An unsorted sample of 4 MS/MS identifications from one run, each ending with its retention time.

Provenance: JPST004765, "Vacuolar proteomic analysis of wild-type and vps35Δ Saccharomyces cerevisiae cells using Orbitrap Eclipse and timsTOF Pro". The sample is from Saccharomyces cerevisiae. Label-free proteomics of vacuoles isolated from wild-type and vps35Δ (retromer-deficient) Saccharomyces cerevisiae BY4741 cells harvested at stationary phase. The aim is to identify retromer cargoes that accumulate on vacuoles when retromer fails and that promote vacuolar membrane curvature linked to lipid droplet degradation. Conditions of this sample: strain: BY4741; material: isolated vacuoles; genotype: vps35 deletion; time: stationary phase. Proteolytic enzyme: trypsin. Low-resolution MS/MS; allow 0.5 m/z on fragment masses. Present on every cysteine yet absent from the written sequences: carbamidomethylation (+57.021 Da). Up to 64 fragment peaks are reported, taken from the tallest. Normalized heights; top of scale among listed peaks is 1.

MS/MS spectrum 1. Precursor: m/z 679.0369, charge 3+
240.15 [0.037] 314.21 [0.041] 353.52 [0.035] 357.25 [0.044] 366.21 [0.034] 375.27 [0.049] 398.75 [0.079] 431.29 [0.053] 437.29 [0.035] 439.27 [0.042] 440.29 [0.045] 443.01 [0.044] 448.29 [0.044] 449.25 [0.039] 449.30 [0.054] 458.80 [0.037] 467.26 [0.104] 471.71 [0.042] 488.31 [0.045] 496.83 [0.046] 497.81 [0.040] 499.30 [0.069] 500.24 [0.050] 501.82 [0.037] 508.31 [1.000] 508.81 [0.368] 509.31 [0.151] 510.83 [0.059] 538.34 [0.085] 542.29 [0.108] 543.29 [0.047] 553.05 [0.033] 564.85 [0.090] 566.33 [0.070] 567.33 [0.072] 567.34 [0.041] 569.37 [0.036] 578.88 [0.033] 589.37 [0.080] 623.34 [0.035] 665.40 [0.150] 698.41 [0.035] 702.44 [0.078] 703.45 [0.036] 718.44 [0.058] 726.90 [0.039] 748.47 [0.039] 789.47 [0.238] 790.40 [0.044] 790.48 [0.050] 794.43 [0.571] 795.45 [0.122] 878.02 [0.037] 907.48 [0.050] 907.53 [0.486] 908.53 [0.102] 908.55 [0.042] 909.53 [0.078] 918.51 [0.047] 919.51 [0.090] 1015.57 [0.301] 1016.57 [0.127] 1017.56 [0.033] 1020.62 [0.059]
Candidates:
1. DITHVVELLPESIDVLDK [confident, 99%]
Ions assigned:
240.15 [0.037][n/a] 314.21 [0.041][n/a] 353.52 [0.035][n/a] 357.25 [0.044][y(3)-H2O] 366.21 [0.034][n/a] 375.27 [0.049][y(3)] 398.75 [0.079][n/a] 431.29 [0.053][n/a] 437.29 [0.035][n/a] 439.27 [0.042][n/a] 440.29 [0.045][n/a] 443.01 [0.044][n/a] 448.29 [0.044][n/a] 449.25 [0.039][n/a] 449.30 [0.054][n/a] 458.80 [0.037][n/a] 467.26 [0.104][b(4)] 471.71 [0.042][n/a] 488.31 [0.045][n/a] 496.83 [0.046][n/a] 497.81 [0.040][n/a] 499.30 [0.069][n/a] 500.24 [0.050][n/a] 501.82 [0.037][n/a] 508.31 [1.000][y(9) 2+] 508.81 [0.368][n/a] 509.31 [0.151][n/a] 510.83 [0.059][b(9) 2+] 538.34 [0.085][a(5)] 542.29 [0.108][n/a] 543.29 [0.047][n/a] 553.05 [0.033][n/a] 564.85 [0.090][y(10) 2+] 566.33 [0.070][b(5)] 567.33 [0.072][n/a] 567.34 [0.041][n/a] 569.37 [0.036][n/a] 578.88 [0.033][n/a] 589.37 [0.080][y(5)] 623.34 [0.035][n/a] 665.40 [0.150][b(6)] 698.41 [0.035][n/a] 702.44 [0.078][y(6)] 703.45 [0.036][y(6) isotope] 718.44 [0.058][n/a] 726.90 [0.039][n/a] 748.47 [0.039][n/a] 789.47 [0.238][y(7)] 790.40 [0.044][y(7) isotope] 790.48 [0.050][n/a] 794.43 [0.571][b(7)] 795.45 [0.122][b(7) isotope] 878.02 [0.037][n/a] 907.48 [0.050][n/a] 907.53 [0.486][b(8)] 908.53 [0.102][b(8) isotope] 908.55 [0.042][n/a] 909.53 [0.078][n/a] 918.51 [0.047][y(8)] 919.51 [0.090][n/a] 1015.57 [0.301][y(9)] 1016.57 [0.127][y(9) isotope] 1017.56 [0.033][n/a] 1020.62 [0.059][b(9)]
Eluted at 26.3 min

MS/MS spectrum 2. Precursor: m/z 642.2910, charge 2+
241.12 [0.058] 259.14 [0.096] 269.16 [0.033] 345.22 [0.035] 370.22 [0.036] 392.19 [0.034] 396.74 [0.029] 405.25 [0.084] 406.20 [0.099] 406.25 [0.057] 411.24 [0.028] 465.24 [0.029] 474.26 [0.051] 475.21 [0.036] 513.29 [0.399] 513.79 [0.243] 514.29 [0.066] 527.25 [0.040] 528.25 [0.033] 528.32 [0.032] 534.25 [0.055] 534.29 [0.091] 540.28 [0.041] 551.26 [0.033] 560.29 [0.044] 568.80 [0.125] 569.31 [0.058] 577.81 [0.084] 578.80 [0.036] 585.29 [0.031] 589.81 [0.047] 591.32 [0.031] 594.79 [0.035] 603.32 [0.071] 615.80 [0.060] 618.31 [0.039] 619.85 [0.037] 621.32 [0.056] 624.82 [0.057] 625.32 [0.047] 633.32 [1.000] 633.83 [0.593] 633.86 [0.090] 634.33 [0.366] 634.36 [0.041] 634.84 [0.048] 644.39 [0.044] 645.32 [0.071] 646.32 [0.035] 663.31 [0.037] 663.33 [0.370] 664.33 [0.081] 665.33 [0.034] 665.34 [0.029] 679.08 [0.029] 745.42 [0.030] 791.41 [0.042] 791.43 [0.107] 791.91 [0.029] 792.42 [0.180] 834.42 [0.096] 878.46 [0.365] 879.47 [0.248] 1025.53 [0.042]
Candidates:
1. EEFSKEETER [confident, 99%]
Ions assigned:
241.12 [0.058][b(2)-H2O] 259.14 [0.096][b(2)] 269.16 [0.033][n/a] 345.22 [0.035][n/a] 370.22 [0.036][n/a] 392.19 [0.034][n/a] 396.74 [0.029][n/a] 405.25 [0.084][y(3)] 406.20 [0.099][b(3)] 406.25 [0.057][n/a] 411.24 [0.028][n/a] 465.24 [0.029][a(4)] 474.26 [0.051][n/a] 475.21 [0.036][n/a] 513.29 [0.399][y(8) 2+] 513.79 [0.243][n/a] 514.29 [0.066][n/a] 527.25 [0.040][n/a] 528.25 [0.033][n/a] 528.32 [0.032][n/a] 534.25 [0.055][n/a] 534.29 [0.091][y(4)] 540.28 [0.041][n/a] 551.26 [0.033][n/a] 560.29 [0.044][n/a] 568.80 [0.125][y(9)-H2O 2+] 569.31 [0.058][n/a] 577.81 [0.084][y(9) 2+] 578.80 [0.036][n/a] 585.29 [0.031][n/a] 589.81 [0.047][n/a] 591.32 [0.031][n/a] 594.79 [0.035][n/a] 603.32 [0.071][b(5)-H2O] 615.80 [0.060][n/a] 618.31 [0.039][n/a] 619.85 [0.037][n/a] 621.32 [0.056][b(5)] 624.82 [0.057][n/a] 625.32 [0.047][n/a] 633.32 [1.000][precursor-H2O 2+] 633.83 [0.593][n/a] 633.86 [0.090][n/a] 634.33 [0.366][n/a] 634.36 [0.041][n/a] 634.84 [0.048][n/a] 644.39 [0.044][n/a] 645.32 [0.071][y(5)-H2O] 646.32 [0.035][n/a] 663.31 [0.037][n/a] 663.33 [0.370][y(5)] 664.33 [0.081][y(5) isotope] 665.33 [0.034][n/a] 665.34 [0.029][n/a] 679.08 [0.029][n/a] 745.42 [0.030][n/a] 791.41 [0.042][n/a] 791.43 [0.107][y(6)] 791.91 [0.029][n/a] 792.42 [0.180][n/a] 834.42 [0.096][n/a] 878.46 [0.365][y(7)] 879.47 [0.248][n/a] 1025.53 [0.042][y(8)]
Eluted at 7.0 min

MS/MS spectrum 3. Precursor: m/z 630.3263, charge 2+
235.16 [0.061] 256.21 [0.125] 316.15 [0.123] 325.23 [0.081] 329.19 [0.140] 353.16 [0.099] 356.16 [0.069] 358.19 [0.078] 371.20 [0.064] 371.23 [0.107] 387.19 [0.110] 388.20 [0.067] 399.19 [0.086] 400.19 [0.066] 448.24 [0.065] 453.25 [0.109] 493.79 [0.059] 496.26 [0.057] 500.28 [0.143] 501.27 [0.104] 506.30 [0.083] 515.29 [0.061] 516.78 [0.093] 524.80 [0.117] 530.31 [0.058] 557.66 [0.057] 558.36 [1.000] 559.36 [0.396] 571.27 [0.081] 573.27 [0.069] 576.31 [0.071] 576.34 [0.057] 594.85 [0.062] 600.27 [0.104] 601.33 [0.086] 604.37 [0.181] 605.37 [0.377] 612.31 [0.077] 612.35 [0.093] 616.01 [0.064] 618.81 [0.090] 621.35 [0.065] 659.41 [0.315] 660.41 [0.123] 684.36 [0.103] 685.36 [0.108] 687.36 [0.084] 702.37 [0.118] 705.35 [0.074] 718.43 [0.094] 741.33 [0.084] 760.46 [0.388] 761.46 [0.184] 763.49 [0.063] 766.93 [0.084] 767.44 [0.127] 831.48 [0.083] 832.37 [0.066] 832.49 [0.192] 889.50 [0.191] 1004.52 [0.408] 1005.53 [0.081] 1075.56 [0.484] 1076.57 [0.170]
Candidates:
1. AIADETTPLNSK [confident, 99%]
Ions assigned:
235.16 [0.061][n/a] 256.21 [0.125][b(3)] 316.15 [0.123][n/a] 325.23 [0.081][n/a] 329.19 [0.140][n/a] 353.16 [0.099][b(4)-H2O] 356.16 [0.069][n/a] 358.19 [0.078][n/a] 371.20 [0.064][n/a] 371.23 [0.107][b(4)] 387.19 [0.110][n/a] 388.20 [0.067][n/a] 399.19 [0.086][n/a] 400.19 [0.066][n/a] 448.24 [0.065][n/a] 453.25 [0.109][n/a] 493.79 [0.059][y(9)-H2O 2+] 496.26 [0.057][n/a] 500.28 [0.143][b(5)] 501.27 [0.104][n/a] 506.30 [0.083][n/a] 515.29 [0.061][n/a] 516.78 [0.093][n/a] 524.80 [0.117][n/a] 530.31 [0.058][n/a] 557.66 [0.057][n/a] 558.36 [1.000][y(5)] 559.36 [0.396][y(5) isotope] 571.27 [0.081][n/a] 573.27 [0.069][a(6)] 576.31 [0.071][n/a] 576.34 [0.057][n/a] 594.85 [0.062][y(11) 2+] 600.27 [0.104][n/a] 601.33 [0.086][n/a] 604.37 [0.181][n/a] 605.37 [0.377][n/a] 612.31 [0.077][n/a] 612.35 [0.093][n/a] 616.01 [0.064][n/a] 618.81 [0.090][n/a] 621.35 [0.065][precursor-H2O 2+] 659.41 [0.315][y(6)] 660.41 [0.123][y(6) isotope] 684.36 [0.103][b(7)-H2O] 685.36 [0.108][n/a] 687.36 [0.084][n/a] 702.37 [0.118][b(7)] 705.35 [0.074][n/a] 718.43 [0.094][n/a] 741.33 [0.084][n/a] 760.46 [0.388][y(7)] 761.46 [0.184][y(7) isotope] 763.49 [0.063][n/a] 766.93 [0.084][n/a] 767.44 [0.127][n/a] 831.48 [0.083][n/a] 832.37 [0.066][n/a] 832.49 [0.192][n/a] 889.50 [0.191][y(8)] 1004.52 [0.408][y(9)] 1005.53 [0.081][y(9) isotope] 1075.56 [0.484][y(10)] 1076.57 [0.170][y(10) isotope]
Eluted at 11.3 min

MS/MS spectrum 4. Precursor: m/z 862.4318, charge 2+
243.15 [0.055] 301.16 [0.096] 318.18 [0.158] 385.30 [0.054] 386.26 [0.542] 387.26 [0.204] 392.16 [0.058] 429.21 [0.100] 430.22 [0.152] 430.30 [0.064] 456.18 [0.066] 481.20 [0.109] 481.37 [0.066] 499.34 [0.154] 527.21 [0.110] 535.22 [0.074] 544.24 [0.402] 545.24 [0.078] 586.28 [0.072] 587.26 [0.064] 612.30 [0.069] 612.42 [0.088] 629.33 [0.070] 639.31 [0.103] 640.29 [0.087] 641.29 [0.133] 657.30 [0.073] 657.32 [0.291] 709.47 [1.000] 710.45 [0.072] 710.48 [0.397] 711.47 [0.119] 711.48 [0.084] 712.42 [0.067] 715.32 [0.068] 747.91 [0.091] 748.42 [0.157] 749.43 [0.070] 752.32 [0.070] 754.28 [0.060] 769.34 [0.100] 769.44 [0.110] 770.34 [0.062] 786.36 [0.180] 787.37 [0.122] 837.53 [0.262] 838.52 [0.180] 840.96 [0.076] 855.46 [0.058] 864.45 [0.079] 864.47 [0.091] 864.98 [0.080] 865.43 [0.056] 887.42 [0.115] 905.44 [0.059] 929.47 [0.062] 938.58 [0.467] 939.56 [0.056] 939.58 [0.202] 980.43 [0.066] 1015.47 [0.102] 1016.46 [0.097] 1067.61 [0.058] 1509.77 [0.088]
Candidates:
1. ADNQDLETQPLLRPN [confident, 99%]
Ions assigned:
243.15 [0.055][n/a] 301.16 [0.096][b(3)] 318.18 [0.158][n/a] 385.30 [0.054][n/a] 386.26 [0.542][y(3)] 387.26 [0.204][y(3) isotope] 392.16 [0.058][n/a] 429.21 [0.100][b(4)] 430.22 [0.152][n/a] 430.30 [0.064][n/a] 456.18 [0.066][n/a] 481.20 [0.109][n/a] 481.37 [0.066][y(4)-H2O] 499.34 [0.154][y(4)] 527.21 [0.110][b(5)-NH3] 535.22 [0.074][n/a] 544.24 [0.402][b(5)] 545.24 [0.078][b(5) isotope] 586.28 [0.072][n/a] 587.26 [0.064][n/a] 612.30 [0.069][n/a] 612.42 [0.088][y(5)] 629.33 [0.070][a(6)] 639.31 [0.103][b(6)-H2O] 640.29 [0.087][n/a] 641.29 [0.133][n/a] 657.30 [0.073][n/a] 657.32 [0.291][b(6)] 709.47 [1.000][y(6)] 710.45 [0.072][y(6) isotope] 710.48 [0.397][n/a] 711.47 [0.119][n/a] 711.48 [0.084][n/a] 712.42 [0.067][n/a] 715.32 [0.068][n/a] 747.91 [0.091][b(13) 2+] 748.42 [0.157][n/a] 749.43 [0.070][n/a] 752.32 [0.070][n/a] 754.28 [0.060][n/a] 769.34 [0.100][b(7)-NH3] 769.44 [0.110][n/a] 770.34 [0.062][n/a] 786.36 [0.180][b(7)] 787.37 [0.122][n/a] 837.53 [0.262][y(7)] 838.52 [0.180][y(7) isotope] 840.96 [0.076][n/a] 855.46 [0.058][n/a] 864.45 [0.079][n/a] 864.47 [0.091][n/a] 864.98 [0.080][n/a] 865.43 [0.056][n/a] 887.42 [0.115][b(8)] 905.44 [0.059][n/a] 929.47 [0.062][n/a] 938.58 [0.467][y(8)] 939.56 [0.056][y(8) isotope] 939.58 [0.202][n/a] 980.43 [0.066][n/a] 1015.47 [0.102][b(9)] 1016.46 [0.097][n/a] 1067.61 [0.058][y(9)] 1509.77 [0.088][n/a]
Eluted at 15.1 min